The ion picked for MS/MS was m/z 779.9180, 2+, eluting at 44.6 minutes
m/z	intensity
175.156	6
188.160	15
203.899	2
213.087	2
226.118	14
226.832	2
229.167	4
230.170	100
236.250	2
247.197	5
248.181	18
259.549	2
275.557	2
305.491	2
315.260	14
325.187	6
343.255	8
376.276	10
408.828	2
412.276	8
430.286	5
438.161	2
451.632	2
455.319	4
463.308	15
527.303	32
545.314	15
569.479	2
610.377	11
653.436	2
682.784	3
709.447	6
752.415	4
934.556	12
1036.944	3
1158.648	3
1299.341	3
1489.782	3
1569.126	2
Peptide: (+229.16)-IS(+79.97)DPQVFSK(+229.16) [99%]
Molecular formula: C62[13C]8H114N13[15N]2O22P
Theoretical neutral mass: 1557.8210 Da
Explained intensity: 64%
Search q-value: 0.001
Protein match: Filamin A-interacting protein 1-like (FILIP1L, Q4L180)
Protein's organism: Homo sapiens
Order not shown by the fragments: S2-D3, P4-Q5
Annotated peaks: 230.170 is intact tag | 527.303 is b3-H3PO4 | 463.308 is y2 | 315.260 is a1 | 934.556 is y6 | 610.377 is y3 | 376.276 is y1 | 412.276 is b2-H3PO4 | 343.255 is b1 | 325.187 is int(PQV) | 709.447 is y4 | 752.415 is b5-H3PO4

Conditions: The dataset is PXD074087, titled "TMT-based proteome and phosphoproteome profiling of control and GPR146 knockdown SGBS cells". This one is from Homo sapiens. Experimental condition: strain: SGBS; material: preadipocyte cells; extract: TiO2-enriched phosphopeptides; multiplexed conditions: control and GPR146 knockdown, 3 replicates each. The peptides come from proteins digested with trypsin. Instrument: Orbitrap Fusion Lumos; fragmentation: HCD.